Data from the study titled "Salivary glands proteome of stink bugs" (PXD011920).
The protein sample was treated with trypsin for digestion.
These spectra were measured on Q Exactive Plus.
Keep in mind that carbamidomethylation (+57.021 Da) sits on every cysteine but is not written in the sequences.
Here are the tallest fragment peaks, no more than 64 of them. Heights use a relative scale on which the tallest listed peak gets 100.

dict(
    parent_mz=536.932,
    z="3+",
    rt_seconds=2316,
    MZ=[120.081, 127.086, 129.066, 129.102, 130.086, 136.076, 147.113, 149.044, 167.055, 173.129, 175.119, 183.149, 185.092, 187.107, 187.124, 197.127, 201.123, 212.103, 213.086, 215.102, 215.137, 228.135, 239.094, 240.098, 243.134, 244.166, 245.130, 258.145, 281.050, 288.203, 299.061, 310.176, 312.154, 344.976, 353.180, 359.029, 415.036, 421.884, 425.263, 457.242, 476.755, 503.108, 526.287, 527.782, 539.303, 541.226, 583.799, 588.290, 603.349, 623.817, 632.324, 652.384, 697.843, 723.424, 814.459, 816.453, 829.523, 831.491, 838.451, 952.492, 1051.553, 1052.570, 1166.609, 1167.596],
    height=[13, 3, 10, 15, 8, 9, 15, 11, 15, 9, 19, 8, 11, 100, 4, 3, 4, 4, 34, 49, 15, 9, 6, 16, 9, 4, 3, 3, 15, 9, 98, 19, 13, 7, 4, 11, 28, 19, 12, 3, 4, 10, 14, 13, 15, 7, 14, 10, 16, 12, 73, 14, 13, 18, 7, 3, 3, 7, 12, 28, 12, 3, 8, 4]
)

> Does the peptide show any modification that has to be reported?
No, none.

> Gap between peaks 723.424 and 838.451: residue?
The residue matching the gap of 115.027 is aspartate (D), residue mass 115.027.

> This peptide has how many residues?
The peptide is 14 residues long.

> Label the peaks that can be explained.
175.119: y1
288.203: y2
425.263: y3
539.303: y4
652.384: y5
723.424: y6
838.451: y7
952.492: y8
476.755: y8^2
1051.553: y9
526.287: y9^2
583.799: y10^2
632.324: y11^2
421.884: y11^3
697.843: y12^2
215.102: b2
623.817: y11-NH3^2
187.107: a2
185.092: int(PD-CO)
213.086: int(PD)
228.135: int(LN)
312.154: int(PDV)
541.226: int(PDVND)

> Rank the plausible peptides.
DVMPDVNDALNHIR (0.99)